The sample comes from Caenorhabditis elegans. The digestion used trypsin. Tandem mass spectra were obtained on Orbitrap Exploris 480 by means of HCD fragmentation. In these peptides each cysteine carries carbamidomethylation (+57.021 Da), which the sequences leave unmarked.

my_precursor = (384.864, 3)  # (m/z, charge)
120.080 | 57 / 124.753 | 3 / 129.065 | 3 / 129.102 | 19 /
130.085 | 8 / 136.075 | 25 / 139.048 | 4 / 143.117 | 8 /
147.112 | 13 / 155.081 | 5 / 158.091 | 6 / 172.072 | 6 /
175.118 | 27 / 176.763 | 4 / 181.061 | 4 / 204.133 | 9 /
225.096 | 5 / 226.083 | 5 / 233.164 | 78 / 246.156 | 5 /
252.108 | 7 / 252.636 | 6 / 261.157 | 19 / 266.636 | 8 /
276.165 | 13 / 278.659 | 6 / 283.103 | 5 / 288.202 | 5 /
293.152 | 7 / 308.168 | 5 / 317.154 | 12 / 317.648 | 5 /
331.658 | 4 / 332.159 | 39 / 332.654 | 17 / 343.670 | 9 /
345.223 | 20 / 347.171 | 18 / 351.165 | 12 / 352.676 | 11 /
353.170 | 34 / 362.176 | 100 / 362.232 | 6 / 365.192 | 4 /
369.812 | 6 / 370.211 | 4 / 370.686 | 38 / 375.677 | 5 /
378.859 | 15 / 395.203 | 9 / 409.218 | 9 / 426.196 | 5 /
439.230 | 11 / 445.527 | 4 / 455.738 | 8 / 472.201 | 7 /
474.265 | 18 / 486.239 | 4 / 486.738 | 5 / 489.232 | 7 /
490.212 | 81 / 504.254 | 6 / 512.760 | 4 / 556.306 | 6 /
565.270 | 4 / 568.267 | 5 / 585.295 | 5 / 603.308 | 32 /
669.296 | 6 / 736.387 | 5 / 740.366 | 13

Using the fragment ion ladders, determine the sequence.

The neutral mass calculated from the precursor m/z 384.864 and charge 3+ is 1151.570 Da.

y series, read from the C-terminus, starting from water plus a proton (19.018):
y1 175.118: +156.100 = R
y2 288.202: +113.084 = L/I
y3 345.223: +57.021 = G
y4 474.265: +129.042 = E
y5 603.308: +129.043 = E
y6 740.366: +137.058 = H
The last y ion falls 412.21 short of MH+, which corresponds to a gap that this step does not resolve

Sequence with mass gaps: [gap 412.21]HEEGLR. Read L as L or I.

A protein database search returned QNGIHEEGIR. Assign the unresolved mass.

QNGI accounts for the 412.21 gap (calc. 412.207).
Its calculated mass is 1151.568 Da, and the precursor gives 1151.570.

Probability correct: 0.99
Fragment matches:
m/z 175.118: y1
m/z 288.202: y2
m/z 345.223: y3
m/z 474.265: y4
m/z 603.308: y5
m/z 740.366: y6
m/z 370.686: y6²⁺
m/z 455.738: y8²⁺
m/z 512.760: y9²⁺
m/z 158.091: y1-NH3
m/z 585.295: y5-H2O
m/z 293.152: y5-H2O²⁺
m/z 362.176: y6-NH3²⁺
m/z 225.096: b2-H2O
m/z 226.083: b2-NH3
m/z 283.103: b3-NH3
m/z 395.203: b4-H2O
m/z 266.636: b5-H2O²⁺
m/z 378.859: parent-H2O³⁺
m/z 308.168: int(GIH)